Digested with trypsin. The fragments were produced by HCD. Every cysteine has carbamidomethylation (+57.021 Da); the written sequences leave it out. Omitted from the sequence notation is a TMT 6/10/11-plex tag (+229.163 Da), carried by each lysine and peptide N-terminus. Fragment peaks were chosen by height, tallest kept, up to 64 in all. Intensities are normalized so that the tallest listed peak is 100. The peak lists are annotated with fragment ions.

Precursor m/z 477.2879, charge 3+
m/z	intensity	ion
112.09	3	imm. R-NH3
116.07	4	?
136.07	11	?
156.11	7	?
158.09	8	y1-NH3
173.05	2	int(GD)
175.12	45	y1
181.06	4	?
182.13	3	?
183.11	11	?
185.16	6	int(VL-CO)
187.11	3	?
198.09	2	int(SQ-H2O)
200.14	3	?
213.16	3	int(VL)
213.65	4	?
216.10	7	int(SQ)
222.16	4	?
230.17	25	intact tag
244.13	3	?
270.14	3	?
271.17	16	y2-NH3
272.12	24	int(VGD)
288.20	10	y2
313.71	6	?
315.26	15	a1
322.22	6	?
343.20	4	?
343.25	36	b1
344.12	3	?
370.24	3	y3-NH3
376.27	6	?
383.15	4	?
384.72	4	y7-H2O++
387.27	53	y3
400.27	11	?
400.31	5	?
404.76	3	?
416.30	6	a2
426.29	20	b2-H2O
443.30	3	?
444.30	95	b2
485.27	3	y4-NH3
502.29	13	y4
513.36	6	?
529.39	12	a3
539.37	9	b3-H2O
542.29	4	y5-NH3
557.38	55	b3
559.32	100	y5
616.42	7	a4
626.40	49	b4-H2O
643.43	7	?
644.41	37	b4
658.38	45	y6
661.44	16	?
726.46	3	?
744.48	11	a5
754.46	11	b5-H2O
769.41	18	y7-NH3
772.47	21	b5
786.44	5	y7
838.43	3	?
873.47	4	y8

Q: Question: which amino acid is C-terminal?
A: Residue: arginine (R).

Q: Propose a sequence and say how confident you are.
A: ITLSQVGDVLR (almost certain, 99%)

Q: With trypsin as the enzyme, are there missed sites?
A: Count: 0.

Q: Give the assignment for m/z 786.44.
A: The identity of the m/z 786.44 peak is y7: the last 7 residues (QVGDVLR), charge 1+.

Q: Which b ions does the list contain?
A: b1, b2, b3, b4 and b5.

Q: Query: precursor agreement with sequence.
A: Using the theoretical m/z of 477.2907, one obtains an error of -5.9 ppm.